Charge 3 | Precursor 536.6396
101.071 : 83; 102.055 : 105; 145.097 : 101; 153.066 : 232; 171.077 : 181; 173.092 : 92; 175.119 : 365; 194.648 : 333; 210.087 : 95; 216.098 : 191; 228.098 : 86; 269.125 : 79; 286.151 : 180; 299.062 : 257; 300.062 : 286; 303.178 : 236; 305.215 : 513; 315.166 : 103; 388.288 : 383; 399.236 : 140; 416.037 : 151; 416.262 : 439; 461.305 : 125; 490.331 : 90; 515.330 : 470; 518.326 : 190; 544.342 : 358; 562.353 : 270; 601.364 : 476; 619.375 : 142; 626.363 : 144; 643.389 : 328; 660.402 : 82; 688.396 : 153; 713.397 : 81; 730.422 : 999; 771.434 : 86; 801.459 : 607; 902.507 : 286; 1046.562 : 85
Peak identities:
175.119	y1 +R
303.178	y2 +Q
416.262	y3 +L
515.330	y4 +V
643.389	y5 +Q
730.422	y6 +S
801.459	y7 +A
902.507	y8 +T
1046.562	y10 +GS
562.353	b2 +EK[TMTpro]
619.375	b3 +G
286.151	y2-NH3
399.236	y3-NH3
626.363	y5-NH3
713.397	y6-NH3
544.342	b2-H2O
601.364	b3-H2O
688.396	b4-H2O
102.055	a1
145.097	int TA-CO
173.092	int TA
216.098	int SQ
315.166	int SQV
490.331	int K[TMTpro]G
101.071	immonium Q
305.215	whole tag
Top candidate: EK[TMTpro]GSTASQVLQR [secure]
Mass error: +0.4 ppm; Intensity explained: 73%; Bonds covered: 10 of 11; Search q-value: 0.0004; Source protein: Solute carrier family 25 member 3 (Slc25a3, Q8VEM8); Position in protein: 289-300; Organism: Mus musculus

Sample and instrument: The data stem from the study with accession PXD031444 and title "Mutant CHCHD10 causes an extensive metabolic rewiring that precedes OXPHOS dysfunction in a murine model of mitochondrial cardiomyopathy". Species sampled: Mus musculus. Recorded for this sample: material: heart. The proteins had been digested by trypsin. Fragmentation by HCD; spectra measured on Orbitrap Fusion Lumos.